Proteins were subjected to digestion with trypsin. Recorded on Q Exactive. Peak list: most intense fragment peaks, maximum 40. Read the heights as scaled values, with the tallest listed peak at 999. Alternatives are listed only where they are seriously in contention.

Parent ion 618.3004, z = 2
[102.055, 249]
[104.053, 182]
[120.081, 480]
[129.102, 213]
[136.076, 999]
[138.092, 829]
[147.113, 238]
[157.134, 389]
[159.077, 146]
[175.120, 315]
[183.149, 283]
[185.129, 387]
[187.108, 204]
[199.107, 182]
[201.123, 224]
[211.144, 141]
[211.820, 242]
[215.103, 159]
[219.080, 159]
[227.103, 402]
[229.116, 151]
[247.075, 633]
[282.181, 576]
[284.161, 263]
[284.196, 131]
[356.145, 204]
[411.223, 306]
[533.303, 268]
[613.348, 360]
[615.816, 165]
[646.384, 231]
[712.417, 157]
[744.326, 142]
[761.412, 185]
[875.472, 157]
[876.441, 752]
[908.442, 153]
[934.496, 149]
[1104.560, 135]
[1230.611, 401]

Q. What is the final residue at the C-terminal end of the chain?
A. R (arginine).

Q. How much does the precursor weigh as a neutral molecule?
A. Mass (neutral) 1234.586 Da, computed as (m/z − 1.00728) × 2.

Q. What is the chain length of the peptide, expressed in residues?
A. It contains 11 residues.

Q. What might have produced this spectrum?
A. MDIN(deam)DISITGR (very high, 99%)

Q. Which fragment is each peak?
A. 876.441 y8, 247.075 b2, 175.120 y1, 533.303 y5, 646.384 y6, 761.412 y7, 104.053 Imm-M, 219.080 a2, 1104.560 y10